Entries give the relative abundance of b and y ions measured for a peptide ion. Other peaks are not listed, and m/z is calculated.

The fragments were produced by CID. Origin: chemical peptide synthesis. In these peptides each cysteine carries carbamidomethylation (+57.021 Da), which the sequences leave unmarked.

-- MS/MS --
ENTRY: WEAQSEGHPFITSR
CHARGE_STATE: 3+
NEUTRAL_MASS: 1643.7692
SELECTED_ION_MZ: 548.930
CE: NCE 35
mz  INTENSITY  annotation
175.119  1  y1
182.103  1  y3++
238.645  1  y4++
262.151  1  y2
312.179  1  y5++
316.129  10  b2
360.706  7  y6++
363.199  1  y3
387.166  2  b3
429.235  2  y7++
457.746  23  y8++
463.194  2  b8++
476.283  2  y4
511.720  1  b9++
515.225  1  b4
522.267  6  y9++
565.783  13  y10++
585.254  2  b10++
602.257  1  b5
623.351  1  y5
629.812  11  y11++
665.331  100  y12++
720.404  13  y6
729.852  16  y13++
731.299  1  b6
735.836  1  b13++
788.321  1  b7
857.463  1  y7
914.484  1  y8
925.380  1  b8
1043.527  1  y9
1130.559  1  y10

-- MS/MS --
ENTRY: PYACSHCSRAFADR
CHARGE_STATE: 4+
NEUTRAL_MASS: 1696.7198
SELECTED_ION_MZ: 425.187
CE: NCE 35
mz  INTENSITY  annotation
175.119  13  y1
181.095  1  y3++
254.629  1  y4++
261.123  8  b2
290.146  1  y2
290.148  1  y5++
328.156  1  y8+++
332.160  3  b3
358.645  6  b6++
361.183  3  y3
368.198  3  y6++
373.820  10  b9+++
373.842  10  y9+++
397.499  5  b10+++
411.714  14  y7++
438.660  1  b7++
446.522  1  b11+++
456.196  18  y11+++
470.201  2  b12+++
479.875  100  y12+++
491.730  31  y8++
492.191  19  b4
508.543  21  b13+++
560.227  15  b9++
560.259  15  y9++
579.223  5  b5
579.289  5  y5
595.745  4  b10++
603.775  17  y10++
669.279  1  b11++
683.791  19  y11++
704.798  1  b12++
716.282  1  b6
719.309  5  y12++
735.390  1  y6
762.311  1  b13++
800.841  1  y13++
963.345  1  b8

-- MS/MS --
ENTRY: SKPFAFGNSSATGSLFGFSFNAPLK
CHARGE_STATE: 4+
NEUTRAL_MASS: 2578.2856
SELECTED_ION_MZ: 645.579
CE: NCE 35
mz  INTENSITY  annotation
216.134  5  b2
260.197  2  y2
313.187  3  b3
345.203  6  y6++
357.250  42  y3
388.719  25  y7++
425.216  4  b8++
428.287  23  y4
460.255  4  b4
462.253  29  y8++
468.732  5  b9++
490.764  32  y9++
512.248  47  b10++
531.293  9  b5
542.330  48  y5
547.767  13  b11++
564.298  26  y10++
598.291  7  b12++
620.840  5  y11++
626.801  11  b13++
664.356  4  y12++
670.318  5  b14++
678.361  5  b6
689.398  69  y6
726.859  28  b15++
776.430  100  y7
800.394  45  b16++
822.425  5  y16++
828.904  84  b17++
831.425  4  y24+++
849.425  5  b8
902.439  32  b18++
923.499  18  y8
945.955  9  b19++
951.473  1  y19++
980.520  20  y9
1023.489  1  b10
1025.007  1  y20++
1060.526  1  y21++
1076.510  5  b21++
1094.526  2  b11
1112.029  2  b22++
1127.588  4  y10
1240.672  1  y11

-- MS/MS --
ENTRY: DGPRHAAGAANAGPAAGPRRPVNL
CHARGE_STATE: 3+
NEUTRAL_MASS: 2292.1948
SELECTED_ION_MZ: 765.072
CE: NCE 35
mz  INTENSITY  annotation
246.145  1  y2
270.108  1  b3
282.138  1  b5++
345.213  1  y3
353.175  1  b7++
381.686  5  b8++
417.204  7  b9++
426.210  5  b4
426.264  5  y7++
442.266  4  y4
452.723  6  b10++
454.775  3  y8++
490.293  2  y9++
509.744  8  b11++
525.812  2  y10++
545.263  9  b12++
563.268  2  b5
574.338  14  y11++
598.367  6  y5
602.849  4  y12++
622.300  7  b14++
634.306  9  b6
638.368  12  y13++
657.819  11  b15++
693.337  12  b16++
695.389  8  y14++
721.848  100  b17++
730.908  9  y15++
770.374  2  b18++
794.937  17  y17++
830.456  21  y18++
833.401  4  b9
848.425  8  b19++
851.521  3  y7
865.974  33  y19++
904.438  6  b10
908.542  3  y8
926.475  8  b20++
934.504  72  y20++
975.002  10  b21++
979.580  3  y9
1012.554  3  y21++
1018.481  8  b11
1024.536  6  b22++
1050.617  2  y10
1061.080  4  y22++
1081.557  5  b23++
1089.518  4  b12
1089.591  4  y23++
1146.540  7  b13
1147.669  4  y11
1204.691  1  y12
1243.593  1  b14
1275.728  1  y13
1314.630  1  b15
1385.667  1  b16
1389.771  1  y14
1442.688  1  b17
1460.808  1  y15
1531.845  1  y16

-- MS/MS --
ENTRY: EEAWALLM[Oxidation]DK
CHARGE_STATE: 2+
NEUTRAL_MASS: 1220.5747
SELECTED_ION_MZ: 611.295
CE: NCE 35
mz  INTENSITY  annotation
259.092  5  b2
262.140  6  y2
318.175  1  y5++
330.130  5  b3
409.175  33  y3
446.733  11  y7++
482.252  9  y8++
516.209  8  b4
522.259  83  y4
546.773  1  y9++
587.246  7  b5
635.343  56  y5
700.330  8  b6
706.380  100  y6
813.414  7  b7
892.460  21  y7
960.450  4  b8
963.497  19  y8
1075.476  2  b9
1092.539  1  y9

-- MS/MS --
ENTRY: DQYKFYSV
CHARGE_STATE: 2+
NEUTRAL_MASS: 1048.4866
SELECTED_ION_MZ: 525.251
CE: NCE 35
mz  INTENSITY  annotation
205.118  31  y2
244.093  43  b2
268.129  1  b4++
322.176  1  y5++
341.663  2  b5++
368.182  8  y3
407.156  17  b3
423.195  7  b6++
466.711  82  b7++
515.250  65  y4
535.251  4  b4
643.345  23  y5
682.320  9  b5
806.408  100  y6
845.383  49  b6
932.415  40  b7
934.467  3  y7

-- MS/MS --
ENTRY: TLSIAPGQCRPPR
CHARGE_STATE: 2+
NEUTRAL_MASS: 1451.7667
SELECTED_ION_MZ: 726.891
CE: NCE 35
mz  INTENSITY  annotation
215.139  7  b2
272.172  9  y2
302.171  10  b3
369.224  80  y3
407.211  10  y6++
415.255  4  b4
435.722  4  y7++
484.248  49  y8++
486.292  24  b5
519.767  46  y9++
525.326  18  y4
576.309  28  y10++
583.345  10  b6
591.308  11  b11++
619.825  57  y11++
639.835  6  b12++
640.366  12  b7
676.367  28  y12++
685.356  24  y5
768.425  2  b8
813.415  7  y6
870.436  10  y7
928.456  5  b9
967.489  78  y8
1038.526  20  y9
1084.557  100  b10
1151.610  2  y10
1181.609  1  b11
1238.642  7  y11
1278.662  15  b12

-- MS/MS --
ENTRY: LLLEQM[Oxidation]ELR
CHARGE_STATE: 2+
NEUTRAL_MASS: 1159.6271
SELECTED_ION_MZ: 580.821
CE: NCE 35
mz  INTENSITY  annotation
175.119  4  y1
227.175  30  b2
288.203  11  y2
340.259  9  b3
346.673  4  y5++
411.195  3  y6++
417.246  13  y3
467.737  100  y7++
469.302  12  b4
524.279  14  y8++
564.281  22  y4
597.361  3  b5
692.340  36  y5
744.396  9  b6
821.382  61  y6
873.439  10  b7
934.466  94  y7
986.523  14  b8
1047.550  1  y8